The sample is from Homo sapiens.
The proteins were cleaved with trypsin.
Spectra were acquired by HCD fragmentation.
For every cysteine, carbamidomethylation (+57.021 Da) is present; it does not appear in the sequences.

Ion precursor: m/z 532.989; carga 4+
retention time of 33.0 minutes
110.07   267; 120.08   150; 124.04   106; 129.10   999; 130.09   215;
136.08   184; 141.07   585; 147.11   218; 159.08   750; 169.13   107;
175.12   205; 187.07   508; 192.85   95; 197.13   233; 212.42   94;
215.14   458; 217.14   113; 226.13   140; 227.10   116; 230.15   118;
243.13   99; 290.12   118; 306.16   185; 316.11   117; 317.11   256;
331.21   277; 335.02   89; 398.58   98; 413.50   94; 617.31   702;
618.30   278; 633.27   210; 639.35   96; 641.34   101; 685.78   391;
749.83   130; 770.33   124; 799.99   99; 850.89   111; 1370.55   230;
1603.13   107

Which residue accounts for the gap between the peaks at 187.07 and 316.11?
The two peaks differ by 129.04; this matches glutamate (E), residue mass 129.04.

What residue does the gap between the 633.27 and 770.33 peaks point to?
A gap of 137.06 fits histidine (H), residue mass 137.06.

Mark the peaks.
- imm H, 110.07
- y1-H2O, 129.10
- y1-NH3, 130.09
- imm Y, 136.08
- y1, 147.11
- a2, 159.08
- b2, 187.07
- b3, 316.11
- y4, 633.27
- y10^2+, 685.78
- y11^2+, 749.83
- y5, 770.33
- y13^2+, 850.89
- y10, 1370.55

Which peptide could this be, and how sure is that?
#1 GEEITTKPENMEHCYYK, probability 0.99

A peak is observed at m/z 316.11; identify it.
m/z 316.11 is b3: the first 3 residues (GEE), charge 1+.

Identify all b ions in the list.
b2 and b3.